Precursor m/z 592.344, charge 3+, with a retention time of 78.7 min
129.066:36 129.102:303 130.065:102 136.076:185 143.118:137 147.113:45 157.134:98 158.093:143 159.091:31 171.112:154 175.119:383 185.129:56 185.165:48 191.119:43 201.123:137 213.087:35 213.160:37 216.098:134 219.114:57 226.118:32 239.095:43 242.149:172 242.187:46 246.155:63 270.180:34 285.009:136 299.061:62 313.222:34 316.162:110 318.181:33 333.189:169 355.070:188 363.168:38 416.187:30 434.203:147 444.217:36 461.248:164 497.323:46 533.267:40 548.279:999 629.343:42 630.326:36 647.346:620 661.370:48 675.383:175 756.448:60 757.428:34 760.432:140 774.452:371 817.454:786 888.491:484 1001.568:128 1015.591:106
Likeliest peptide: LKNTFAVIAGLVSQSAR, 98%
Modified residues: none
Molecular formula: C79H135N23O23
Theoretical neutral mass: 1774.0101 Da
Intensity explained: 81%
Bond coverage: 12 of 16
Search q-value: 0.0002
From protein: histidine kinase (SAMN04488557_1678, A0A1I7NDN2)
Neutral mass: 1774.010 Da
Fragment assignments: AG internal (129.07); AV-CO internal (143.12); IA-CO internal (157.13); y1-NH3 (158.09); AV internal (171.11); y1 (175.12); IA internal (185.13); VI-CO internal (185.17); FA-CO internal (191.12); VI internal (213.16); NT internal (216.10); FA internal (219.11); IAG internal (242.15); b2 (242.19); y2 (246.16); GLV internal (270.18); y3-NH3 (316.16); FAV internal (318.18); y3 (333.19); NTF internal (363.17); NTFA internal (434.20); y4-NH3 (444.22); y4 (461.25); y5 (548.28); y6-H2O (629.34); y6-NH3 (630.33); y6 (647.35); b6 (675.38); b7-H2O (756.45); b7-NH3 (757.43); y7 (760.43); b7 (774.45); y8 (817.45); y9 (888.49); y10 (1001.57); b10 (1015.59)

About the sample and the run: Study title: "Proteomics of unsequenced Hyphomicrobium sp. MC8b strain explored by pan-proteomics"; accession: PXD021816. The sample was obtained from Hyphomicrobium sp. MC8b. Experimental condition: strain: MC8b; material: cells; medium: mineral minimal medium; time: exponential phase; genome: PRJEB40967. Proteins were cut into peptides with trypsin. Measurements were performed with Q Exactive HF as the instrument.